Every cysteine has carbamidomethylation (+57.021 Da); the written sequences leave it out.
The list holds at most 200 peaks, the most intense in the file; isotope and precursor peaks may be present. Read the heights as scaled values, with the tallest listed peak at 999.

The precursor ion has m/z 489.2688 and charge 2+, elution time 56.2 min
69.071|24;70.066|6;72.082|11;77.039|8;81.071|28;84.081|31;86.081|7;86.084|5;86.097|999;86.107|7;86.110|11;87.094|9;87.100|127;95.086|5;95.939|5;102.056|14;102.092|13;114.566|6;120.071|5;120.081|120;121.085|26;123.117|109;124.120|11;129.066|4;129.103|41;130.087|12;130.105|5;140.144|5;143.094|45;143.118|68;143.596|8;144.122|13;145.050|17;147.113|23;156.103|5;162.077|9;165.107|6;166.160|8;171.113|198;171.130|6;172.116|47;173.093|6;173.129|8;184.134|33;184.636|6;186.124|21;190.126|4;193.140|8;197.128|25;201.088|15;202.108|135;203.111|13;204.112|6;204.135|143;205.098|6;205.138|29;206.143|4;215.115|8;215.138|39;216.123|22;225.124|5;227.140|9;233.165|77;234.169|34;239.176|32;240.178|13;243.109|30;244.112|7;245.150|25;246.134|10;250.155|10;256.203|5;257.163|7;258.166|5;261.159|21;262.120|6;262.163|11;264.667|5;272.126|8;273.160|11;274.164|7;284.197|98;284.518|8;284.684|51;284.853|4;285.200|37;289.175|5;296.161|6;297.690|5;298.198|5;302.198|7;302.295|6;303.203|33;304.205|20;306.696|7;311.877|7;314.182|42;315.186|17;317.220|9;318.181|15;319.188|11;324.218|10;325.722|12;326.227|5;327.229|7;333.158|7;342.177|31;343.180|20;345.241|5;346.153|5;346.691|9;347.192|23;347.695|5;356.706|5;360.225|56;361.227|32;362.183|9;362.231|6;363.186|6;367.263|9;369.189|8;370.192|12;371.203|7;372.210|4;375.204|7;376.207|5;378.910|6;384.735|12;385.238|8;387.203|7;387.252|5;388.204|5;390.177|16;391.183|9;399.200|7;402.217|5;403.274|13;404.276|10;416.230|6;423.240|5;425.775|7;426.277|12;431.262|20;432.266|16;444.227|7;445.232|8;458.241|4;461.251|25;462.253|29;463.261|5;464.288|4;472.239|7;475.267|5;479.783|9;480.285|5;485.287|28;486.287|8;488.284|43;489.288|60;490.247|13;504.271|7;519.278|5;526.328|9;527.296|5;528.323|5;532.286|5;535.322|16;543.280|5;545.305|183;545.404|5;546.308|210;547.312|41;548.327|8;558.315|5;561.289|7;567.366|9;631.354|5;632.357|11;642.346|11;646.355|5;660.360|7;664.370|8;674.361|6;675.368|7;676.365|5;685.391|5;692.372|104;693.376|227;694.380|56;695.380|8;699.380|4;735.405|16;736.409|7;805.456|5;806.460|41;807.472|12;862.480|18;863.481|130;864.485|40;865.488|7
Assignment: EIAEAFLGK (confidence 98%)
PTMs: none; Elemental formula: C45H72N10O14; Cleavages seen: 7 of 8; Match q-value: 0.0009; Source protein: Molecular chaperones GRP78/BiP/KAR2, HSP70 superfamily (HSP, D7FQC8)
Assigned peaks:
y1	147.113
y2	204.135
y3	317.220
y4	464.288
y5	535.322
y6	664.370
y7	735.405
y1-H2O	129.103
y1-NH3	130.087
y2-H2O	186.124
y6-H2O	646.355
y8-NH3^2	416.230
b2-H2O	225.124
b3-H2O	296.161
a1	102.056
a2	215.138
AEA internal	272.126
FLG internal	318.181
imm. K-NH3	84.081
imm. L/I	86.097
imm. F	120.081
imm. F M+1	121.085
y1-H2O M+1	130.105
y2 M+1	205.138
y2 M+2	206.143
y7 M+1	736.409

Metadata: The sample analysed here came from Ectocarpus siliculosus. Conditions of this sample: strain: Ec32; material: histones from isolated nuclei; extract: acid-extracted histones, SDS-PAGE gel band, protease digest. The peptides result from digestion with trypsin. Instrument: Q Exactive HF-X; fragmentation: HCD.